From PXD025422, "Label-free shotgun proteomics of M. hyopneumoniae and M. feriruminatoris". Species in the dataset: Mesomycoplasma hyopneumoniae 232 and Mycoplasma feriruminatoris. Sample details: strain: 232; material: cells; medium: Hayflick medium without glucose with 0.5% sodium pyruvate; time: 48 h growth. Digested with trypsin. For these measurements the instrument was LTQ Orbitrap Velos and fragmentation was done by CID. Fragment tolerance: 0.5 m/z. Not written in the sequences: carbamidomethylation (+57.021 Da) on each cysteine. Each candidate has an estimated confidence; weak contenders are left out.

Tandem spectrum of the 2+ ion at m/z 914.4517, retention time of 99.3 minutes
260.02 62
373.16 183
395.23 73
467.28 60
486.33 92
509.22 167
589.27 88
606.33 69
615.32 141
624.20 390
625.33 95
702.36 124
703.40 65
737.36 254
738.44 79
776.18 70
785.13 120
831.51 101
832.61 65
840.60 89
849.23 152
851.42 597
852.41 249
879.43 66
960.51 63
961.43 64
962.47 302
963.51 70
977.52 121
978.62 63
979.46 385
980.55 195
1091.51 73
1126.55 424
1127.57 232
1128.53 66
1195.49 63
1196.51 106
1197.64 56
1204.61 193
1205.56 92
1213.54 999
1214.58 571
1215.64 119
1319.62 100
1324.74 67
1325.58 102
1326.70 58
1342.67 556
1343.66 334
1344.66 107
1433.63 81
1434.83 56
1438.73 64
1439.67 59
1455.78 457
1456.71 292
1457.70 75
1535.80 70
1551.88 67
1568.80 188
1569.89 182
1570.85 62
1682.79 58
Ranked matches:
1. MQILESFQNLDNTFK - 0.99
Mods: none
Theoretical neutral mass: 1826.8873 Da
Explained intensity: 91%
Cleavages seen: 11 of 14
Protein match: ATP synthase gamma chain (mhp480, Q600H5)
Observed mass: 1826.889 Da
Peak labels: 395.23 = y3, 509.22 = y4, 624.20 = y5, 737.36 = y6, 851.42 = y7, 979.46 = y8, 1126.55 = y9, 1213.54 = y10, 1342.67 = y11, 1455.78 = y12, 1568.80 = y13, 785.13 = y13^2+, 260.02 = b2, 373.16 = b3, 486.33 = b4, 615.32 = b5, 702.36 = b6, 977.52 = b8, 1091.51 = b9, 1204.61 = b10, 1319.62 = b11, 1433.63 = b12, 606.33 = y5-18, 961.43 = y8-18, 962.47 = y8-17, 1195.49 = y10-18, 1196.51 = y10-17, 1324.74 = y11-18, 1325.58 = y11-17, 1438.73 = y12-17, 1551.88 = y13-17, 831.51 = b7-18, 960.51 = b8-17, 849.23 = y14^2+ or b7, 625.33 = y5 isotope, 703.40 = b6 isotope, 738.44 = y6 isotope, 832.61 = b7-18 isotope, 852.41 = y7 isotope, 963.51 = y8-17 isotope, 978.62 = b8 isotope, 980.55 = y8 isotope, 1127.57 = y9 isotope, 1197.64 = y10-17 isotope, 1205.56 = b10 isotope, 1214.58 = y10 isotope, 1326.70 = y11-17 isotope, 1343.66 = y11 isotope, 1434.83 = b12 isotope, 1439.67 = y12-17 isotope, 1456.71 = y12 isotope, 1569.89 = y13 isotope